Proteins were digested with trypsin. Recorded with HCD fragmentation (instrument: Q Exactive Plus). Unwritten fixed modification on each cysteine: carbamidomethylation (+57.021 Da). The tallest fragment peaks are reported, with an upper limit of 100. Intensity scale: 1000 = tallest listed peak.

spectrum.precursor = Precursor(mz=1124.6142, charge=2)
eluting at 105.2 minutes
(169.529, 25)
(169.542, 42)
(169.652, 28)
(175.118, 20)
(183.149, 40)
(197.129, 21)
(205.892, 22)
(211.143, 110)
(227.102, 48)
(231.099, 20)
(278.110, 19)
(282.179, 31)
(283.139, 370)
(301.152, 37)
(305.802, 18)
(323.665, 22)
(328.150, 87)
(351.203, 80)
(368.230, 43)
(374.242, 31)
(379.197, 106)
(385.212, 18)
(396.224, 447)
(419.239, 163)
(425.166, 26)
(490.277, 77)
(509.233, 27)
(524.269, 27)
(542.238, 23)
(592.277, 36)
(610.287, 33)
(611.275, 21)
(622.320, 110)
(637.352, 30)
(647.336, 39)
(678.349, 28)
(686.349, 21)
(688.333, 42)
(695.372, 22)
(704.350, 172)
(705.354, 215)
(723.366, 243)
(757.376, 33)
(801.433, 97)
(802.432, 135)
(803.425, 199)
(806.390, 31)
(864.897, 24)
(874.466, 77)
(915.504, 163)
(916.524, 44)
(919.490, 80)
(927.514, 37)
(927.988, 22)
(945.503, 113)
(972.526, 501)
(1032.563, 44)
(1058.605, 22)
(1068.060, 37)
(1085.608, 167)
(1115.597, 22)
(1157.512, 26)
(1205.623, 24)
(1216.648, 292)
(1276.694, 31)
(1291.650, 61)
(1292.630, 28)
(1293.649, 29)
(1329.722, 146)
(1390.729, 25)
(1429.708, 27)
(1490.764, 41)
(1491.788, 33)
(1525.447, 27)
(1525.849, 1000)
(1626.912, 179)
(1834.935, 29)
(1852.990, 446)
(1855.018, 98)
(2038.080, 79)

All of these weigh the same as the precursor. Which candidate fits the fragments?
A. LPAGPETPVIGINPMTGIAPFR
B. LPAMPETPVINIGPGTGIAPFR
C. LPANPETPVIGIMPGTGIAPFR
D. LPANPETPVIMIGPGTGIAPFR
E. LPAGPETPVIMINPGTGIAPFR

D, sequence LPANPETPVIMIGPGTGIAPFR.

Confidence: secure
Ions assigned: {"175.12": "y1", "183.15": "a2", "197.13": "internal PV", "211.14": "b2", "227.10": "internal PE", "231.10": "internal ET", "282.18": "b3", "283.14": "internal PAN", "328.15": "internal PET", "368.23": "a4", "379.20": "b4-NH3", "396.22": "b4", "419.24": "y3", "490.28": "y4", "509.23": "internal PANPE", "524.27": "internal PETPV", "622.32": "b6", "637.35": "internal PETPVI", "695.37": "a7", "705.35": "b7-H2O", "723.37": "b7", "801.43": "y8-NH3", "915.50": "y9", "919.49": "b9", "972.53": "y10", "1032.56": "b10", "1068.06": "y21^2", "1085.61": "y11", "1115.60": "prec-H2O^2", "1216.65": "y12", "1276.69": "b12", "1329.72": "y13", "1525.85": "y15", "1626.91": "y16", "1852.99": "y18", "2038.08": "y20"}